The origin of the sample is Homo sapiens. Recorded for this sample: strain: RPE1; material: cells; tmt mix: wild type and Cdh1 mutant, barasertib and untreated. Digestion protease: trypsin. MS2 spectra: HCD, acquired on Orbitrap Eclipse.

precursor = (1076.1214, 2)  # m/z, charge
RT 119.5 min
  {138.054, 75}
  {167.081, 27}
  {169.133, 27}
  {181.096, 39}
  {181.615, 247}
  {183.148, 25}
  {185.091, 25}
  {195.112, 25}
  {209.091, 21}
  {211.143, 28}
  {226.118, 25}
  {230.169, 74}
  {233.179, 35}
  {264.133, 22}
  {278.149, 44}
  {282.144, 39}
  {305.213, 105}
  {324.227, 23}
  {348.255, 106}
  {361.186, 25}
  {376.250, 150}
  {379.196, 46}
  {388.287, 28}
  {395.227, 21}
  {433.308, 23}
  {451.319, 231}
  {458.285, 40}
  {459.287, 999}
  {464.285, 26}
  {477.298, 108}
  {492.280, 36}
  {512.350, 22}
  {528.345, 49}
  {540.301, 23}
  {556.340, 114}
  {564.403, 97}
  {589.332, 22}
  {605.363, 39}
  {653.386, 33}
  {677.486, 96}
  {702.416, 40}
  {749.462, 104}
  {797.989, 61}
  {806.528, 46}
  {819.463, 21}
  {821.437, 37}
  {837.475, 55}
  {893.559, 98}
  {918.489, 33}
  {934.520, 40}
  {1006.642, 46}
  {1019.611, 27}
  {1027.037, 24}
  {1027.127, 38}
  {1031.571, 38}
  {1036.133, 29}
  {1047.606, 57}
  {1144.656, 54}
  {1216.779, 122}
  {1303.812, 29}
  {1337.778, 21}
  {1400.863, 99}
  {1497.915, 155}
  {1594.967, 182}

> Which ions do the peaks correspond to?
451.319: y1, 564.403: y2, 677.486: y3, 806.528: y4, 893.559: y5, 1006.642: y6, 1216.779: y8, 1303.812: y9, 1400.863: y10, 1497.915: y11, 749.462: y11^2, 1594.967: y12, 797.989: y12^2, 376.250: b1, 433.308: y1-H2O, 459.287: b2-H3PO4, 556.340: b3-H3PO4, 653.386: b4-H3PO4, 837.475: b6-H3PO4, 934.520: b7-H3PO4, 1047.606: b8-H3PO4, 348.255: a1, 1027.127: precursor-H3PO4^2, 167.081: int. PS-H2O, 183.148: int. PL-CO, 185.091: int. PS, 195.112: int. PP, 211.143: int. PL, 264.133: int. PPS-H2O, 282.144: int. PPS, 324.227: int. PLL, 379.196: int. PPPS, 395.227: int. PSPL, 492.280: int. PPSPL, 540.301: int. PLLSE, 589.332: int. PPPSPL, 605.363: int. PPSPLL, 305.213: intact tag

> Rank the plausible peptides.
{"[+304.2071]-AT[+79.9663]PPPSPLLSELLK[+304.2071]": "99%"}

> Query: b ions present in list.
b1.